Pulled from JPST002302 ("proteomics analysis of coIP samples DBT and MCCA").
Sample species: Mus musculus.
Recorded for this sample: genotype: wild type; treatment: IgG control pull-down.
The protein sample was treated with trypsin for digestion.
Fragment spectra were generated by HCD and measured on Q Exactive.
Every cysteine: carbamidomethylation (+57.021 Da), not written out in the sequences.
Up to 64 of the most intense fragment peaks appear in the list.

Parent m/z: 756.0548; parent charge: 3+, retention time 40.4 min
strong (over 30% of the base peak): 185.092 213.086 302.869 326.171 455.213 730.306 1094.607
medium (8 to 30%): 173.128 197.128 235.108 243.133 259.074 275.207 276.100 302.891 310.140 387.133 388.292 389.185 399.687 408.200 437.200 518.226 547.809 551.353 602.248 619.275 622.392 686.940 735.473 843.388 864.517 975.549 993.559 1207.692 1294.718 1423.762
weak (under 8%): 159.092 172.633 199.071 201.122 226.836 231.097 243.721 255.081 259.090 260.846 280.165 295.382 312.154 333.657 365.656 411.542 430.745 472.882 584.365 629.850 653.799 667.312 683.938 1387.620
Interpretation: (+26)-ADLEM(ox)QIESLTEELAYLKK - 90%
Explained intensity: 68%
Cleavages seen: 16 of 18
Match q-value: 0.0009
Source protein: Keratin, type I cytoskeletal 10 (KRT10, P13645)
Location: 267-285
Organism: Homo sapiens
Neutral mass: 2265.143 Da
Marked peaks: 275.207: y2; 388.292: y3; 551.353: y4; 622.392: y5; 735.473: y6; 864.517: y7; 993.559: y8; 1094.607: y9; 547.809: y9^2; 1207.692: y10; 1294.718: y11; 1423.762: y12; 213.086: b2; 326.171: b3; 455.213: b4; 602.248: b5; 730.306: b6; 843.388: b7; 975.549: y8-H2O; 437.200: b4-H2O; 185.092: a2; 173.128: int(SL-CO); 201.122: int(SL); 231.097: int(TE); 235.108: int(AY); 243.133: int(LE); 259.090: int(EE); 276.100: int(M(ox)Q); 389.185: int(M(ox)QI); 518.226: int(LEM(ox)Q)